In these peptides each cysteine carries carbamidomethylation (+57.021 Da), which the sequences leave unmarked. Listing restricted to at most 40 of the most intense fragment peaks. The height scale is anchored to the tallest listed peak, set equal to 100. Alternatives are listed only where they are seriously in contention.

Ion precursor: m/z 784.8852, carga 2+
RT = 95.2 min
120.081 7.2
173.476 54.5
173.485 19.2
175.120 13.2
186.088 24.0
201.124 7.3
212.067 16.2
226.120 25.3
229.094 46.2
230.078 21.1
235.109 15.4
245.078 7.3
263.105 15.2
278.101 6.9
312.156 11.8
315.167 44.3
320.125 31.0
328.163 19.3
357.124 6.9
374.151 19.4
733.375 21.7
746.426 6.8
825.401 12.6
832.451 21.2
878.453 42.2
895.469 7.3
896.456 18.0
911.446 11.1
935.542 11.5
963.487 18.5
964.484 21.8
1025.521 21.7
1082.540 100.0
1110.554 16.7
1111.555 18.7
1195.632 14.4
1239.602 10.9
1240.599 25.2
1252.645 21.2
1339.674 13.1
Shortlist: {"ANMGIGFGYNQLQR": "high, 99%"}
Modifications: none
Chemical formula: C68H105N21O20S
Calculated monoisotopic mass: 1567.7565 Da
Protein: Uncharacterized protein (DVU_1986, Q72AK6)
Protein positions: 46-59
Organism: Nitratidesulfovibrio vulgaris
Observed mass: 1567.756 Da
Peak labels: immonium F 120.08, y1 175.12, b2 186.09, b4-NH3 357.12, b4 374.15, y7 878.45, y8 1025.52, y9 1082.54, y10 1195.63, y11 1252.65
Probably mixed in: NNVEFMVADEASLK, charge 2, m/z 783.88; its peaks: b2 229.09, b3 328.16, y7 733.38, y9 963.49, y10 1110.55, y11 1239.60

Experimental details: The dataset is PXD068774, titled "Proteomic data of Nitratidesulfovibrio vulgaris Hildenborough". The sample comes from Nitratidesulfovibrio vulgaris str. Hildenborough. The protease used was trypsin. Fragmentation by HCD; spectra measured on Orbitrap Fusion.